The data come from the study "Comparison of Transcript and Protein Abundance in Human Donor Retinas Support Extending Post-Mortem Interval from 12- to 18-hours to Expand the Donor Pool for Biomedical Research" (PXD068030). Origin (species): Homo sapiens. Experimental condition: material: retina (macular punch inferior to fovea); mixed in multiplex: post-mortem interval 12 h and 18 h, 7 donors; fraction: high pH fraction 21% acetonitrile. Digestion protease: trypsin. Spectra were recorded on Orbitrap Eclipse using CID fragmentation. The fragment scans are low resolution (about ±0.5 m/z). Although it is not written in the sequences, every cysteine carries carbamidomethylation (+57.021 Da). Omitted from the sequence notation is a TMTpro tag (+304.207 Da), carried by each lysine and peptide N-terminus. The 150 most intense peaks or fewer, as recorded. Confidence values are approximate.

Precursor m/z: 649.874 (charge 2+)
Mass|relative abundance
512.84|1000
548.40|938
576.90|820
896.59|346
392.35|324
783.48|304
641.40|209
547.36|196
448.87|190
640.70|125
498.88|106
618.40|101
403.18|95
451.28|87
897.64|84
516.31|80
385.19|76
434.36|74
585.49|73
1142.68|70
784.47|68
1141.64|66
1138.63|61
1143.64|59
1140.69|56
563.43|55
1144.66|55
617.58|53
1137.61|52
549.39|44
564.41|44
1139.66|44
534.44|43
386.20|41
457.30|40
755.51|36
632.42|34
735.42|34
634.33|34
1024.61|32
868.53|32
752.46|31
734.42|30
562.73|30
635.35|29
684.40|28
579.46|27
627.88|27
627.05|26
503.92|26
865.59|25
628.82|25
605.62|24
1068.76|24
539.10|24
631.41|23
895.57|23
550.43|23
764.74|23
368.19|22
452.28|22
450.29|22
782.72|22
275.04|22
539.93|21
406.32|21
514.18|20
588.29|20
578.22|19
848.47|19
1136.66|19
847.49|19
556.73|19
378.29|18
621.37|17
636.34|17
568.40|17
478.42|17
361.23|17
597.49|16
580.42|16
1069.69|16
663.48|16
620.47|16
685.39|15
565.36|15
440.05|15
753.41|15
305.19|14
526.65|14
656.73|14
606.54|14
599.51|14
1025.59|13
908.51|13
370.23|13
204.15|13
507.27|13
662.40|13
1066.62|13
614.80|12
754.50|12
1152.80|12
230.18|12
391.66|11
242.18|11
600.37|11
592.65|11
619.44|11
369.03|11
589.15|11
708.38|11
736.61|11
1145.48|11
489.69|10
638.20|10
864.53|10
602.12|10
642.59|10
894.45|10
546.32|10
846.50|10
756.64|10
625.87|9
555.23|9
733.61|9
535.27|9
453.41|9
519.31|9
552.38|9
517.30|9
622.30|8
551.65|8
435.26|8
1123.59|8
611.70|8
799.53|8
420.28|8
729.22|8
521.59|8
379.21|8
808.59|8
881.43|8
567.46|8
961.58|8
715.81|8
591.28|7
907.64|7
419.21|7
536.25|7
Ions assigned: 275.04: y3; 403.18: y4; 516.31: y5; 752.46: y7; 865.59: y8; 434.36: b1; 547.36: b2; 783.48: b4; 392.35: b4++; 896.59: b5; 448.87: b5++; 1024.61: b6; 512.84: b6++; 548.40: b7++; 576.90: b8++; 385.19: y4-H2O; 734.42: y7-H2O; 735.42: y7-NH3; 406.32: a1; 618.40: a3; 755.51: a4; 640.70: prec-H2O++; 435.26: b1 M+1; 517.30: y5 M+1; 736.61: y7-NH3 M+1; 753.41: y7 M+1; 784.47: b4 M+1; 897.64: b5 M+1; 1025.59: b6 M+1
Shortlist:
* EIVHIQAGQ 0.50
* EIVHLQAGQ 0.50
I/L variants: identical fragment masses.
Precursor neutral mass: 1297.733 Da